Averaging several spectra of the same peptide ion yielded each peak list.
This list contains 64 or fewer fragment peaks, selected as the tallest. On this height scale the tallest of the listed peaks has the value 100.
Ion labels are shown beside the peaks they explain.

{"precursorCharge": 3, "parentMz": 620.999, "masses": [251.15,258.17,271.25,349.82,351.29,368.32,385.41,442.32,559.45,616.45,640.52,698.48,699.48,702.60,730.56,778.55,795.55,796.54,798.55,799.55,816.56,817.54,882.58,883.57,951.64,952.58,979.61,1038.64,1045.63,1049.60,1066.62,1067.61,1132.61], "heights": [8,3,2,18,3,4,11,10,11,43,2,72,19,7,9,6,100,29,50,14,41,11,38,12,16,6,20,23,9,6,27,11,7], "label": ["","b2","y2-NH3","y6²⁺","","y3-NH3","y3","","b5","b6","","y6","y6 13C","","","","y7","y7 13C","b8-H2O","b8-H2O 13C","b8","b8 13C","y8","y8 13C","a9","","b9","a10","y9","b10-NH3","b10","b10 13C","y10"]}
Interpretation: RTTLSGISYSPPDTPLR
ID confidence: 99%
Chemical formula: C81H133N23O27; Theoretical neutral mass: 1859.9741 Da; Cleavages seen: 9 of 16; Residues whose order the peaks leave open: R1-T2, T3-S5, P12-T14, P15-R17

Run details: The sample originates from Zea mays. Tandem mass spectra were obtained by HCD. Fragment masses are of low resolution, good to about 0.5 m/z.